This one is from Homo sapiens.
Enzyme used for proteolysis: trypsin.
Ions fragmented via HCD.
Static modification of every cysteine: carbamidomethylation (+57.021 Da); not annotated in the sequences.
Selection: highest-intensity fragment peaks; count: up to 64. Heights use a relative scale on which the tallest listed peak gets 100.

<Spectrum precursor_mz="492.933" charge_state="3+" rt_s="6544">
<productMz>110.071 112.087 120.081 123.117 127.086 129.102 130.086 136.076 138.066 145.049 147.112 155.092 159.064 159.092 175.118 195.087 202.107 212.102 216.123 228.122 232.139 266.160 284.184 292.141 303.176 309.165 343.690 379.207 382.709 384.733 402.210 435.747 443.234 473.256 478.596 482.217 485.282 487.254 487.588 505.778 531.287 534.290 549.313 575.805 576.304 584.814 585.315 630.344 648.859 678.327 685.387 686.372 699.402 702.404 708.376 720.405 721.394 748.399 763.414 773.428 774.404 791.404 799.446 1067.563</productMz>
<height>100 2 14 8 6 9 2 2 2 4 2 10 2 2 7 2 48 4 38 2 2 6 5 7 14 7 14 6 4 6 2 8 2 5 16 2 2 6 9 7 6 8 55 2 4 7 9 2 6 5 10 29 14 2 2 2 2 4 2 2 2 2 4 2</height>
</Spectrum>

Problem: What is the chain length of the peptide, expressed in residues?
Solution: Number of residues: 13.

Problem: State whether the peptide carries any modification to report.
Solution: Yes, report carbamylation on the N-terminus.

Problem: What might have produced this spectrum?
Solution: [+43.0058]-HKTGPNLHGLFGR 0.99

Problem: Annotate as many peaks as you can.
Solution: imm. H 110.071, imm. R-NH3 112.087, imm. F 120.081, y1+ 175.118, internal-HG 195.087, internal-PN 212.102, y2+ 232.139, b2-NH3+ 292.141, b2+ 309.165, y6++ 343.690, y3+ 379.207, precursor-NH3+++ 487.254, precursor-NH3+++ 13C 487.588, y9++ 505.778, y10++ 534.290, y5+ 549.313, y11-H2O++ 575.805, y11-NH3++ 576.304, y11++ 584.814, y11++ 13C 585.315, y12++ 648.859, b6+ 678.327, y6+ 686.372, a7+ 763.414, b7+ 791.404, y7+ 799.446, y10+ 1067.563

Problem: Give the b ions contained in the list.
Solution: b2, b6 and b7.